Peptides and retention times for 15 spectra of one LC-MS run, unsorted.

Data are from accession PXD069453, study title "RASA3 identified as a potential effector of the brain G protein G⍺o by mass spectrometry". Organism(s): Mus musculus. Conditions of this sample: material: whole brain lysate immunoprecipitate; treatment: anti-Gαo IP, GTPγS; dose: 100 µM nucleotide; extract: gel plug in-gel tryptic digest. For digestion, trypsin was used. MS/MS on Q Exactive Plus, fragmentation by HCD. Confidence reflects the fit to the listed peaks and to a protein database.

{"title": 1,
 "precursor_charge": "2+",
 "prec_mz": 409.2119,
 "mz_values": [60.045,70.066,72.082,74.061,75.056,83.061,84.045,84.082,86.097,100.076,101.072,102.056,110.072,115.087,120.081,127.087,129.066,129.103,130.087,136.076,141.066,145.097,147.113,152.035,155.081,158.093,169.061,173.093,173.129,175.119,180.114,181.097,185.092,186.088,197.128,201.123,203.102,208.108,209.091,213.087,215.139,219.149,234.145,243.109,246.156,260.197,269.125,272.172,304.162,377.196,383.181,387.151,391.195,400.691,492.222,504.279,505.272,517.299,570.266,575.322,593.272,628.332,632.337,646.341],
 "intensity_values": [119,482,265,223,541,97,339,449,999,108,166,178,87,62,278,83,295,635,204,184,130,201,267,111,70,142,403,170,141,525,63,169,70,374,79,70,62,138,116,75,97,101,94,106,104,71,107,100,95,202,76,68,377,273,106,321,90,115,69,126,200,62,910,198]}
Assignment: GQGALSER
Certainty: near certain, 99%
Fragment ions: 175.119 = y1; 304.162 = y2; 391.195 = y3; 504.279 = y4; 632.337 = y6; 186.088 = b2; 243.109 = b3; 169.061 = b2-NH3; 158.093 = a2; 60.045 = imm. S; 84.045 = imm. E-H2O; 86.097 = imm. L/I; 101.072 = imm. Q; 102.056 = imm. E
Retention time: 25.8 min

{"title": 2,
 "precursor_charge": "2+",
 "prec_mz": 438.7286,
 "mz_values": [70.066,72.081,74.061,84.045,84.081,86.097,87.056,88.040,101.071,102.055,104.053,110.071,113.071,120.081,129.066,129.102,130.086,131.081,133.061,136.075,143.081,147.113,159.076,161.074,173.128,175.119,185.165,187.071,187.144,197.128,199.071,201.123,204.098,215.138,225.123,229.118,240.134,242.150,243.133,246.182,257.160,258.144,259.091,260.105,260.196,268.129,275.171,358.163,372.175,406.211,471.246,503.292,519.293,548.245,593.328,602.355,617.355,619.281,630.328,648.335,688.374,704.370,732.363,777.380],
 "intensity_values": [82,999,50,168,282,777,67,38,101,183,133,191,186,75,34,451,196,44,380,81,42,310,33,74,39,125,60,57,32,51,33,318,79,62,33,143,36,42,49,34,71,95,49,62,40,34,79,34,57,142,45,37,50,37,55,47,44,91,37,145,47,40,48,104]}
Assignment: VEEIMQK
Certainty: near certain, 99%
Fragment ions: 147.113 = y1; 275.171 = y2; 406.211 = y3; 519.293 = y4; 648.335 = y5; 777.380 = y6; 229.118 = b2; 358.163 = b3; 471.246 = b4; 129.102 = y1-H2O; 130.086 = y1-NH3; 257.160 = y2-H2O; 258.144 = y2-NH3; 630.328 = y5-H2O; 201.123 = a2; 215.138 = int(EI-CO); 225.123 = int(EI-H2O); 243.133 = int(EI); 259.091 = int(EE); 260.105 = int(MQ); 372.175 = int(EEI); 72.081 = imm. V; 84.045 = imm. E-H2O; 84.081 = imm. K-NH3; 86.097 = imm. L/I; 101.071 = imm. Q; 102.055 = imm. E; 104.053 = imm. M
Retention time: 41.9 min

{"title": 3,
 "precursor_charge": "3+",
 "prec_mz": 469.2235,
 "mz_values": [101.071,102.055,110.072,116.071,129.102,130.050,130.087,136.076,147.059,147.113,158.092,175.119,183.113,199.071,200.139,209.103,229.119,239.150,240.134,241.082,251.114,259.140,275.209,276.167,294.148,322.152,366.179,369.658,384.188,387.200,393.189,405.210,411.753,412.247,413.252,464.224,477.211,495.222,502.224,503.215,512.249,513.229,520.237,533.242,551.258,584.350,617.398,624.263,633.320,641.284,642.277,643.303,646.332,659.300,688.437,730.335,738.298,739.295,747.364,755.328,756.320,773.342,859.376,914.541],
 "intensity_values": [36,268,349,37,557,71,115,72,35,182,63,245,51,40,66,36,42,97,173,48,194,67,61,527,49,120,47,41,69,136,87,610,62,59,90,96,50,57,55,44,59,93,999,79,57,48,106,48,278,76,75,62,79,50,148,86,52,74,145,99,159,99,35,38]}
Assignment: QKGSEENLDETR
Certainty: near certain, 99%
Fragment ions: 175.119 = y1; 276.167 = y2; 405.210 = y3; 520.237 = y4; 633.320 = y5; 747.364 = y6; 659.300 = b6; 773.342 = b7; 158.092 = y1-NH3; 259.140 = y2-NH3; 387.200 = y3-H2O; 502.224 = y4-H2O; 503.215 = y4-NH3; 730.335 = y6-NH3; 859.376 = y7-NH3; 239.150 = b2-H2O; 240.134 = b2-NH3; 384.188 = b4-NH3; 512.249 = b5-H2O; 513.229 = b5-NH3; 641.284 = b6-H2O; 642.277 = b6-NH3; 755.328 = b7-H2O; 756.320 = b7-NH3; 101.071 = a1; 229.119 = int(LD); 102.055 = imm. E
Retention time: 28.9 min

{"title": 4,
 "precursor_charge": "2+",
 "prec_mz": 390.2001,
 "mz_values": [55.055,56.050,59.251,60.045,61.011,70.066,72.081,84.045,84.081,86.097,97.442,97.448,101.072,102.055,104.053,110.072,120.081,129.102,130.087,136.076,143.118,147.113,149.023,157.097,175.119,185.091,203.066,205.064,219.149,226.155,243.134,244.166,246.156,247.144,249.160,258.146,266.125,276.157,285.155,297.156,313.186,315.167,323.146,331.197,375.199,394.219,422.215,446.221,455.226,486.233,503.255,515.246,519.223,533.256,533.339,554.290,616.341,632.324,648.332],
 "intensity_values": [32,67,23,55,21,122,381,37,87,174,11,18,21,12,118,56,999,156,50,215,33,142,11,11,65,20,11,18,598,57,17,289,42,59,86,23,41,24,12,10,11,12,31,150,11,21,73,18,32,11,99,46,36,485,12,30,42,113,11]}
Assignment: FVSDSPK
Certainty: near certain, 99%
Fragment ions: 147.113 = y1; 244.166 = y2; 331.197 = y3; 446.221 = y4; 533.256 = y5; 632.324 = y6; 247.144 = b2; 129.102 = y1-H2O; 130.087 = y1-NH3; 226.155 = y2-H2O; 313.186 = y3-H2O; 515.246 = y5-H2O; 219.149 = a2; 157.097 = int(SP-CO); 185.091 = int(SP); 203.066 = int(SD); 60.045 = imm. S; 70.066 = imm. P; 72.081 = imm. V; 84.081 = imm. K-NH3; 120.081 = imm. F
Retention time: 30.0 min

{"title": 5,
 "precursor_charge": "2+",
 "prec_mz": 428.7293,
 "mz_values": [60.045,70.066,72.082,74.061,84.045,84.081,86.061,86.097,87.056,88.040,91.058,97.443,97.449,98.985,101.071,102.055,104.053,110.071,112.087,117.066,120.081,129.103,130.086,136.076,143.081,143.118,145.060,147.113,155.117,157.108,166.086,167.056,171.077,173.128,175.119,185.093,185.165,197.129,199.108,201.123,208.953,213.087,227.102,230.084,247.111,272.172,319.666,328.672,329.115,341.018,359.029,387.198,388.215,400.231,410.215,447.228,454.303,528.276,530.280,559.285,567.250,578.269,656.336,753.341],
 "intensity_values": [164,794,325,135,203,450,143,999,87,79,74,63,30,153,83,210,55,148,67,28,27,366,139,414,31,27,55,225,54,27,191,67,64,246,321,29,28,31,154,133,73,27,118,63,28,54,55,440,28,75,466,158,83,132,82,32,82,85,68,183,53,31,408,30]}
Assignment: LSPETGPR
Certainty: very likely, 95%
Fragment ions: 175.119 = y1; 272.172 = y2; 559.285 = y5; 656.336 = y6; 328.672 = y6²⁺; 201.123 = b2; 157.108 = y1-H2O; 319.666 = y6-H2O²⁺; 173.128 = a2; 60.045 = imm. S; 70.066 = imm. P; 74.061 = imm. T; 84.045 = imm. E-H2O; 86.097 = imm. L/I; 102.055 = imm. E; 112.087 = imm. R-NH3
Retention time: 34.1 min

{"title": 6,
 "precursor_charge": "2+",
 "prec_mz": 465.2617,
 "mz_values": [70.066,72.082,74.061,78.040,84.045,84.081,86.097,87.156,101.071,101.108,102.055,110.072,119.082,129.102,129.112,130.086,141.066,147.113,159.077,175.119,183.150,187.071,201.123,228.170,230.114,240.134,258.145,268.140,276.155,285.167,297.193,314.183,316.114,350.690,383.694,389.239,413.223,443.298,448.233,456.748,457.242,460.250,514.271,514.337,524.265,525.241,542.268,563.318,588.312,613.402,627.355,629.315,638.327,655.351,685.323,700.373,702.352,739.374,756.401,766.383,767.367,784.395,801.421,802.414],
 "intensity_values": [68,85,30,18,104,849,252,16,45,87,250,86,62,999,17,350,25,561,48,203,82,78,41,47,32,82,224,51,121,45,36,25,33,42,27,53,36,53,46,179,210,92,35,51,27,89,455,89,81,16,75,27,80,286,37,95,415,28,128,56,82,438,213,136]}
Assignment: KVNQAVDR
Certainty: near certain, 99%
Fragment ions: 175.119 = y1; 460.250 = y4; 588.312 = y5; 702.352 = y6; 801.421 = y7; 228.170 = b2; 685.323 = y6-NH3; 784.395 = y7-NH3; 101.108 = a1; 456.748 = precursor-NH3²⁺; 72.082 = imm. V; 84.045 = imm. Q-NH3; 84.081 = imm. K-NH3; 101.071 = imm. Q; 129.112 = imm. R
Retention time: 17.6 min

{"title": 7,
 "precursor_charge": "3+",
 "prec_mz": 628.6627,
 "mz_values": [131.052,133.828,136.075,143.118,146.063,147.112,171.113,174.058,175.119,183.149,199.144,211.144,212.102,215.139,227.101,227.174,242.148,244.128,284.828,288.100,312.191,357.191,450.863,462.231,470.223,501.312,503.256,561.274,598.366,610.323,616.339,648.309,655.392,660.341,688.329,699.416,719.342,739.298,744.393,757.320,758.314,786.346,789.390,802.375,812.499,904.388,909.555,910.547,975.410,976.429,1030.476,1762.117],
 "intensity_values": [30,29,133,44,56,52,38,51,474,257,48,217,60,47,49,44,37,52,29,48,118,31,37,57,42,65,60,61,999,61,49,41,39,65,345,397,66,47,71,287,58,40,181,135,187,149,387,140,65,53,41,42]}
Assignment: (ac)-MNPEKDFAPLTPNIVR
Certainty: near certain, 99%
Fragment ions: 175.119 = y1; 501.312 = y4; 598.366 = y5; 699.416 = y6; 812.499 = y7; 909.555 = y8; 174.058 = b1; 288.100 = b2; 757.320 = b6; 904.388 = b7; 975.410 = b8; 739.298 = b6-H2O; 146.063 = a1; 183.149 = int(PL-CO); 211.144 = int(PL); 212.102 = int(NP); 215.139 = int(LT); 227.101 = int(PE); 244.128 = int(KD); 312.191 = int(PLT); 470.223 = int(PEKD); 688.329 = int(PEKDFA)
Retention time: 139.7 min

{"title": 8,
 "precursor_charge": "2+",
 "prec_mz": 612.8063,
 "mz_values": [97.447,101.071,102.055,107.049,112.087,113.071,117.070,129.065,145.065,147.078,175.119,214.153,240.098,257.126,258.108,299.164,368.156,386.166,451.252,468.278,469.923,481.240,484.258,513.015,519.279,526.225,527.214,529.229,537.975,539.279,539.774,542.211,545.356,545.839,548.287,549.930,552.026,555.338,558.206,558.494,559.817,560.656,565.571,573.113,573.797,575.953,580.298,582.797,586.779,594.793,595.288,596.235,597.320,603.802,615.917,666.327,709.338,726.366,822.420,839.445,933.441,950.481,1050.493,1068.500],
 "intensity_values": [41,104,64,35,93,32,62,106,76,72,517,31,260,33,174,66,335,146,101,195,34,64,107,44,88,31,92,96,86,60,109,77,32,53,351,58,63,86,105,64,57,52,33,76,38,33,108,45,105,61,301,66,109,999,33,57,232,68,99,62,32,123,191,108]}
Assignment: EQQIEEHRR
Certainty: near certain, 99%
Fragment ions: 175.119 = y1; 468.278 = y3; 597.320 = y4; 299.164 = y4²⁺; 726.366 = y5; 839.445 = y6; 484.258 = y7²⁺; 548.287 = y8²⁺; 258.108 = b2; 386.166 = b3; 1050.493 = b8; 451.252 = y3-NH3; 580.298 = y4-NH3; 709.338 = y5-NH3; 822.420 = y6-NH3; 950.481 = y7-NH3; 539.279 = y8-H2O²⁺; 539.774 = y8-NH3²⁺; 240.098 = b2-H2O; 368.156 = b3-H2O; 481.240 = b4-H2O; 102.055 = a1; 603.802 = precursor-H2O²⁺; 257.126 = int(QQ); 101.071 = imm. Q; 112.087 = imm. R-NH3
Retention time: 17.7 min

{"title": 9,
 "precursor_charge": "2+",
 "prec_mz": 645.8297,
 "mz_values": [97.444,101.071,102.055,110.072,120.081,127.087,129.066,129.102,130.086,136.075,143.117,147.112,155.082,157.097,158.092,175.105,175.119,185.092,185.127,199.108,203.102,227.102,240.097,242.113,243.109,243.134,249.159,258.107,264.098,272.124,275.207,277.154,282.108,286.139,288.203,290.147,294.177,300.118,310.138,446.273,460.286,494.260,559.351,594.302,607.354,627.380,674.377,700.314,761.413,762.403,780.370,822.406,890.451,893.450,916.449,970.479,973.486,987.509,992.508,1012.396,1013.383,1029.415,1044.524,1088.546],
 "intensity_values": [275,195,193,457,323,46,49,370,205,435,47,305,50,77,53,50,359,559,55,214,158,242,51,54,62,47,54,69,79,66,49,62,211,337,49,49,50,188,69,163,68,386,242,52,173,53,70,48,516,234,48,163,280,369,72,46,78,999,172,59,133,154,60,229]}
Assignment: TTTPESDLGTLR
Certainty: near certain, 99%
Fragment ions: 175.119 = y1; 288.203 = y2; 446.273 = y4; 559.351 = y5; 674.377 = y6; 761.413 = y7; 890.451 = y8; 987.509 = y9; 494.260 = y9²⁺; 1088.546 = y10; 203.102 = b2; 158.092 = y1-NH3; 970.479 = y9-NH3; 185.092 = b2-H2O; 286.139 = b3-H2O; 175.105 = a2; 199.108 = int(TP); 227.102 = int(PE); 102.055 = imm. E
Retention time: 73.9 min

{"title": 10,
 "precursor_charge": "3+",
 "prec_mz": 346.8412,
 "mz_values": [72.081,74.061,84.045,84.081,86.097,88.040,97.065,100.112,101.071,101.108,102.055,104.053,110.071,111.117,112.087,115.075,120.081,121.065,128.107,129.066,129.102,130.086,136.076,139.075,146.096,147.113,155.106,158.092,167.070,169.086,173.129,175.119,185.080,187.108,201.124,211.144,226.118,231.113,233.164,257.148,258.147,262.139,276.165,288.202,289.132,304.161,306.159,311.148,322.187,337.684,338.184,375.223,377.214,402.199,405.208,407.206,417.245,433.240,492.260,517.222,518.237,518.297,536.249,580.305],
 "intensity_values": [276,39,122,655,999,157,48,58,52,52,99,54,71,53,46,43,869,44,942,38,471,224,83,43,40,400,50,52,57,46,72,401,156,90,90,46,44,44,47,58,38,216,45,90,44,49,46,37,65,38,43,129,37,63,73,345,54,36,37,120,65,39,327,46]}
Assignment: KSADDFIDK
Certainty: near certain, 99%
Fragment ions: 147.113 = y1; 74.061 = y1²⁺; 262.139 = y2; 375.223 = y3; 402.199 = b4; 517.222 = b5; 129.102 = y1-H2O; 130.086 = y1-NH3; 101.108 = a1; 84.081 = imm. K-NH3; 86.097 = imm. L/I; 88.040 = imm. D; 120.081 = imm. F
Retention time: 48.0 min

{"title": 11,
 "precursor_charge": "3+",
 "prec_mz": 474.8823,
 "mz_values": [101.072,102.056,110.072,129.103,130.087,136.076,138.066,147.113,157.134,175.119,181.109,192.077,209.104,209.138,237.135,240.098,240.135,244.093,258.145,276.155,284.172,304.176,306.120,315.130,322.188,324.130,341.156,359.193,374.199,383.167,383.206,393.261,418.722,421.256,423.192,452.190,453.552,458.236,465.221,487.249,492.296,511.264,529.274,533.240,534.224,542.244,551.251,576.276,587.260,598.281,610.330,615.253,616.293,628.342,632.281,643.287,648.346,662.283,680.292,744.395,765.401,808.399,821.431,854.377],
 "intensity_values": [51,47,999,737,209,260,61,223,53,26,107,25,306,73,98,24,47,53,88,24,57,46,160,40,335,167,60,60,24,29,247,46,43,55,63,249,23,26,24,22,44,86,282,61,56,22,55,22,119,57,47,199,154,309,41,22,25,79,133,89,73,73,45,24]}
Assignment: HADQYKEQM(ox)EK
Certainty: near certain, 99%
Fragment ions: 147.113 = y1; 276.155 = y2; 423.192 = y3; 551.251 = y4; 680.292 = y5; 643.287 = y10²⁺; 209.104 = b2; 324.130 = b3; 452.190 = b4; 615.253 = b5; 129.103 = y1-H2O; 130.087 = y1-NH3; 258.145 = y2-H2O; 359.193 = y3-CH4SO; 487.249 = y4-CH4SO; 533.240 = y4-H2O; 534.224 = y4-NH3; 616.293 = y5-CH4SO; 662.283 = y5-H2O; 306.120 = b3-H2O; 854.377 = b7-H2O; 181.109 = a2; 587.260 = a5; 453.552 = precursor-CH4SO³⁺; 244.093 = int(DQ); 315.130 = int(ADQ); 101.072 = imm. Q; 102.056 = imm. E; 110.072 = imm. H; 136.076 = imm. Y
Retention time: 16.0 min

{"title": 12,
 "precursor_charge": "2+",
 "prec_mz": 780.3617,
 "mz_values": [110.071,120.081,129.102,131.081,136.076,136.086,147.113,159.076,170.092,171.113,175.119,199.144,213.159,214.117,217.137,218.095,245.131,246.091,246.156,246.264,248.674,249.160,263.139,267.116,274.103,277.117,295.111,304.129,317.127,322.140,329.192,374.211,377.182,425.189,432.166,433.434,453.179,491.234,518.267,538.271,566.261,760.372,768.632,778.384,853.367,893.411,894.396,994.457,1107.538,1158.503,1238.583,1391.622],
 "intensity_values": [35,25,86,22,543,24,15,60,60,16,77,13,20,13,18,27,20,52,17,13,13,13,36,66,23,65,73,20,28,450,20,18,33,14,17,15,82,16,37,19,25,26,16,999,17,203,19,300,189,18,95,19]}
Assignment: SAYMLTDPYGSQAR
Certainty: near certain, 99%
Fragment ions: 175.119 = y1; 246.156 = y2; 374.211 = y3; 518.267 = y5; 778.384 = y7; 893.411 = y8; 994.457 = y9; 1107.538 = y10; 1238.583 = y11; 159.076 = b2; 322.140 = b3; 453.179 = b4; 566.261 = b5; 760.372 = y7-H2O; 304.129 = b3-H2O; 131.081 = a2; 538.271 = a5; 217.137 = int(ML-CO); 245.131 = int(ML); 267.116 = int(YM-CO); 295.111 = int(YM); 136.076 = imm. Y
Retention time: 91.1 min

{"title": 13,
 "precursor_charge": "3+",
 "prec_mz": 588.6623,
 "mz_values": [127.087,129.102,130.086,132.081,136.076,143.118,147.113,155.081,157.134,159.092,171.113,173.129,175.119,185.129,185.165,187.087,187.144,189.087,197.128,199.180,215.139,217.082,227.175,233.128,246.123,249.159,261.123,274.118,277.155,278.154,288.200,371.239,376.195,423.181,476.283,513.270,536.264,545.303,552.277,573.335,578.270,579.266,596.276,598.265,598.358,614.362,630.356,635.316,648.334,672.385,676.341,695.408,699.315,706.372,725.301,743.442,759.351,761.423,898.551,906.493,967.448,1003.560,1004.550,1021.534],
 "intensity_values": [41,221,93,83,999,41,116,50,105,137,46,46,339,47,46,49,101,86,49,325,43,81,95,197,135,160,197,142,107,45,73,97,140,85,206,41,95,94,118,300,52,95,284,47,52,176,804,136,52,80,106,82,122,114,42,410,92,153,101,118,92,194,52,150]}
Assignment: LKENLYPYLGPSTLR
Certainty: near certain, 99%
Fragment ions: 175.119 = y1; 288.200 = y2; 476.283 = y4; 573.335 = y5; 630.356 = y6; 743.442 = y7; 906.493 = y8; 1003.560 = y9; 598.358 = b5; 761.423 = b6; 1021.534 = b8; 371.239 = y3-H2O; 127.087 = int(GP-CO); 143.118 = int(LG-CO); 155.081 = int(GP); 171.113 = int(LG); 187.144 = int(TL-CO); 189.087 = int(ST); 197.128 = int(TL-H2O); 215.139 = int(TL); 233.128 = int(YP-CO); 249.159 = int(LY-CO); 261.123 = int(YP); 277.155 = int(LY); 136.076 = imm. Y
Retention time: 111.0 min

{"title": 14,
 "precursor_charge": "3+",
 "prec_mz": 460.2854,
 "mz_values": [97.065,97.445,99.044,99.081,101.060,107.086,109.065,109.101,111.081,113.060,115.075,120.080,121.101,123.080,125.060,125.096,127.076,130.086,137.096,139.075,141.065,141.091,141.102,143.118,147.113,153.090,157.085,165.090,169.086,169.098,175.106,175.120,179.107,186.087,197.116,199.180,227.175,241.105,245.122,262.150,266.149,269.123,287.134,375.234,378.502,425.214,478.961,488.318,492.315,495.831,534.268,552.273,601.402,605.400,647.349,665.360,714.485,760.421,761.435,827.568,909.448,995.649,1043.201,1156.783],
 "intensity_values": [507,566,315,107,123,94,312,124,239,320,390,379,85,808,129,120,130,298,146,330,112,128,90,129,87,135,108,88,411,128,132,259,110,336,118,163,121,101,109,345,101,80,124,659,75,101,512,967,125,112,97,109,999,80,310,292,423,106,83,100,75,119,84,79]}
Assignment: GGATPPALLLLLSR
Certainty: near certain, 99%
Fragment ions: 175.120 = y1; 262.150 = y2; 375.234 = y3; 488.318 = y4; 601.402 = y5; 714.485 = y6; 827.568 = y7; 186.087 = b3; 287.134 = b4; 552.273 = b7; 665.360 = b8; 245.122 = y2-NH3; 269.123 = b4-H2O; 534.268 = b7-H2O; 647.349 = b8-H2O; 266.149 = int(PPA); 492.315 = int(PPALL); 605.400 = int(PPALLL)
Retention time: 161.5 min

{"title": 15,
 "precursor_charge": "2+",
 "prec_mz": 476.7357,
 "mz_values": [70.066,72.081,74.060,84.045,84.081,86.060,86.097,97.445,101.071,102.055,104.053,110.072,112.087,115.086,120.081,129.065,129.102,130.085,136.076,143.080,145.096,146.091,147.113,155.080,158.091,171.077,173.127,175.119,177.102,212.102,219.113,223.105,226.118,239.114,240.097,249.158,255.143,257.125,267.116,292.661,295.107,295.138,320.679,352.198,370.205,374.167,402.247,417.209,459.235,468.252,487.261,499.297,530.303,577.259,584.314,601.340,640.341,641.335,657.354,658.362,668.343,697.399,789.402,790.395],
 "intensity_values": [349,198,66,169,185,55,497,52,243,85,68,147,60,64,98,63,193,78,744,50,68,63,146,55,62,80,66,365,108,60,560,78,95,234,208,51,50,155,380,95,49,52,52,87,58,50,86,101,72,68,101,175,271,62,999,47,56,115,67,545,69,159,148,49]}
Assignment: YMQQNIR
Certainty: near certain, 99%
Fragment ions: 175.119 = y1; 402.247 = y3; 530.303 = y4; 658.362 = y5; 789.402 = y6; 295.107 = b2; 158.091 = y1-NH3; 641.335 = y5-NH3; 267.116 = a2; 84.045 = imm. Q-NH3; 86.097 = imm. L/I; 101.071 = imm. Q; 104.053 = imm. M; 112.087 = imm. R-NH3; 136.076 = imm. Y
Retention time: 38.5 min